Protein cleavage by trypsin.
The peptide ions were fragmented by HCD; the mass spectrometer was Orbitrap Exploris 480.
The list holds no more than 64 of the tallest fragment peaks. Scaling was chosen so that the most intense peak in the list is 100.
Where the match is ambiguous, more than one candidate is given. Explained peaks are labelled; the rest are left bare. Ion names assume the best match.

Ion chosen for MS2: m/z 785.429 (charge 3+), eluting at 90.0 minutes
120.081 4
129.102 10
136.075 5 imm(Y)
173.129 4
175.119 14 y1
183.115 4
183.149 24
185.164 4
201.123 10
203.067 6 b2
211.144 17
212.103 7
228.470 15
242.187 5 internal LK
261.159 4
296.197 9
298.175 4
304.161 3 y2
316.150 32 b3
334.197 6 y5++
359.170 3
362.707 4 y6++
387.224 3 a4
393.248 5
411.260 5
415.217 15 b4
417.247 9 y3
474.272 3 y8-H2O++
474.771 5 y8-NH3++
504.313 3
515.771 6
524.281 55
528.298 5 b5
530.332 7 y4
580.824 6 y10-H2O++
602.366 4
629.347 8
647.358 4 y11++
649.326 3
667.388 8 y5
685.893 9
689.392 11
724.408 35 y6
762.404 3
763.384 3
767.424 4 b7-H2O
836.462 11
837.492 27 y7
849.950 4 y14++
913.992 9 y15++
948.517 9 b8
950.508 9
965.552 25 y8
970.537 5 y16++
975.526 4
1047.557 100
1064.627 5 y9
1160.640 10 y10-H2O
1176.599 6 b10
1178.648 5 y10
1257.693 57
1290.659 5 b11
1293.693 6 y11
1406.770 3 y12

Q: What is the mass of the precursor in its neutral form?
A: 2353.265 Da, calculated as (m/z − 1.00728) × 3.

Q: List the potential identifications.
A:
1) SDLVLKEYLDNVQLGHILER (0.99)

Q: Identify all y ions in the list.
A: y1, y2, y3, y4, y5, y6, y7, y8, y9, y10, y11, y12, y14, y15 and y16.